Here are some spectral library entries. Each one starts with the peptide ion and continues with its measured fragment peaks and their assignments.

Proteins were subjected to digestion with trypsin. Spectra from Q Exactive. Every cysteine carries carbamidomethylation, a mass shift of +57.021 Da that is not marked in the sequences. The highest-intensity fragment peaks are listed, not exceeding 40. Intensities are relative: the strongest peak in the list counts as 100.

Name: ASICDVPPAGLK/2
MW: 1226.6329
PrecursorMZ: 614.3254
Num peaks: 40
86.097 100 Imm-L/I
86.102 6
89.071 6
92.275 6
104.053 4
110.071 4
120.081 13
129.102 16 y1-H2O
130.086 5 y1-NH3
131.081 4 a2
133.043 14 Imm-C(cam)
136.076 14
147.113 20 y1
159.077 7 b2
173.128 14 SI-CO internal
175.119 5
183.112 4 SI-H2O internal
201.123 7 SI internal
214.117 7
215.049 5
254.150 17 b3-H2O
267.115 4
276.065 13 CD internal
341.220 4 y7²⁺
358.107 7
375.134 15 CDV internal
389.149 4 ICD internal
422.943 5
472.148 4
485.305 5 y5
582.361 53 y6
657.393 26
681.433 5 y7
786.400 4
796.458 14 y8
797.454 16
844.439 4
956.486 13 y9
994.520 14
996.513 5
Estimated probability: 0.99

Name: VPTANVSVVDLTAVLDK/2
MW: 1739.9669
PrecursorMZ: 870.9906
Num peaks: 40
147.113 15 y1
169.133 11 a2
171.112 10 AV internal
186.088 8 AN internal
187.108 14 VS internal
197.128 33 b2
199.107 8 PT internal
252.133 9 PTA-H2O internal
262.139 13 y2
270.144 25 PTA internal
286.175 26 VSV internal
287.134 8 TAN internal
298.176 28 b3
327.131 11
369.215 13 b4
375.223 41 y3
384.188 29 PTAN internal
438.233 8
466.229 12 b5-NH3
474.290 13 y4
483.255 57 b5
521.285 10
545.329 11 y5
582.326 32 b6
590.321 8
634.342 8
651.343 14 b7-H2O
759.462 14 y7
821.460 22 y16²⁺
874.482 31 y8
973.553 33 y9
982.508 11 b10
1042.563 12
1072.617 13 y10
1114.066 9
1159.656 100 y11
1258.721 31 y12
1372.759 28 y13
1443.823 27 y14
1544.838 23 y15
Estimated probability: 0.99

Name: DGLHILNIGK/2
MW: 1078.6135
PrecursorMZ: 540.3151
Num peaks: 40
175.119 40
186.124 24 y2-H2O
200.140 25
201.123 10
202.086 27
204.134 69 y2
218.151 78
223.155 10
228.134 13
247.108 95
249.160 9
251.150 22
265.118 100
267.150 41
277.155 11
283.145 30
295.145 42
308.170 12 GLH internal
311.139 35
331.234 67
341.220 22 ILN internal
395.201 10 a4
397.748 27 y7²⁺
422.173 13
423.201 51 b4
424.220 11
431.259 11 y4
458.210 43
494.298 95
500.357 21
508.290 11 a5
532.315 10
536.284 36 b5
544.347 40 y5
641.368 57
649.372 25 b6
657.427 37 y6
763.408 34 b7
788.433 51
876.480 10 b8
Estimated probability: 0.99

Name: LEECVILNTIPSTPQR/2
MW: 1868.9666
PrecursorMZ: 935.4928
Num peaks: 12
160.227 4
171.066 8
175.120 7 y1
243.135 10 b2
400.233 10 y3
631.276 10 b5
685.363 100 y6
798.451 8 y7
899.499 21 y8
1013.537 45 y9
1126.630 43 y10
1239.707 26 y11
Estimated probability: 0.99

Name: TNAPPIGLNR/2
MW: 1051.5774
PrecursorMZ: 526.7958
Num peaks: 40
74.061 23 a1
84.045 7
84.081 8
86.097 76 Imm-L/I
101.071 7
102.055 21
104.053 18
110.071 8
116.071 6
120.081 24
129.066 10
129.102 21
130.050 7
136.076 87
141.102 7 AP-CO internal
147.113 10
169.097 9 AP internal
175.119 10 y1
185.165 10
216.098 100 b2
235.144 7
241.082 17
249.159 37
259.093 7
270.108 6 b3-NH3
287.135 24 b3
334.211 7
335.205 7 y6²⁺
339.166 6
383.731 70 y7²⁺
410.947 5
459.264 22 y4
602.324 8
667.413 23
669.401 56 y6
714.431 8
766.459 51 y7
768.473 6
774.371 28
837.497 22 y8
Estimated probability: 0.99

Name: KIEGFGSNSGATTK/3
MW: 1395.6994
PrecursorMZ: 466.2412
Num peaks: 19
157.134 76
175.120 25
177.103 5
185.129 19
187.145 6
201.124 11
248.162 7 y2
313.153 6
349.210 9 y3
420.244 7 y4
428.253 21 b4
477.269 25 y5
503.296 30
564.304 10 y6
678.350 8 y7
702.379 9
719.361 7
746.418 100
748.419 12
Estimated probability: 0.99